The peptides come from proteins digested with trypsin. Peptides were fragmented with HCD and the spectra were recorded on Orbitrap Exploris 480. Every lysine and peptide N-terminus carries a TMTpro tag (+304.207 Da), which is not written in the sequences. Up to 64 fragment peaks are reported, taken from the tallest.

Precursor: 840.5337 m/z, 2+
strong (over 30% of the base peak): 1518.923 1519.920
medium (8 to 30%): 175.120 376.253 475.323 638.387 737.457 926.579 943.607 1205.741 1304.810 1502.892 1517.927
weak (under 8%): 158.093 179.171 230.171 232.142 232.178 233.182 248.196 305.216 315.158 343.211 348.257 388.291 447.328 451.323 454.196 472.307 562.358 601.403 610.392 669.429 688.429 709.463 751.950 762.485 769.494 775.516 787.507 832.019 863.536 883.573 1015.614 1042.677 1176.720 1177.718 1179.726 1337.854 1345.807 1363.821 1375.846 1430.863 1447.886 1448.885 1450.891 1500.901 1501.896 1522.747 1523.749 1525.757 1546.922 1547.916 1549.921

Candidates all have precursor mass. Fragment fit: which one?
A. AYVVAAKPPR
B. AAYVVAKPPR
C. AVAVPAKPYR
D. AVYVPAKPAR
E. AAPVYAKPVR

Option D. Count of matched b and y ions: 8 for A, 3 for B, 5 for C, 14 for D and 3 for E.

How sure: 99%
Interpreted peaks:
y1-NH3	158.093
y1	175.120
intact tag	305.216
y3	343.211
a1	348.257
b1	376.253
a2	447.328
y6(2+)	472.307
b2	475.323
internal-PAK	601.403
a3	610.392
b3	638.387
b7(2+)	669.429
a4	709.463
b4	737.457
internal-PAKPA	769.494
y4	775.516
p-NH3(2+)	832.019
y6-NH3	926.579
y6	943.607
y7	1042.677
y8	1205.741
y9	1304.810
b7	1337.854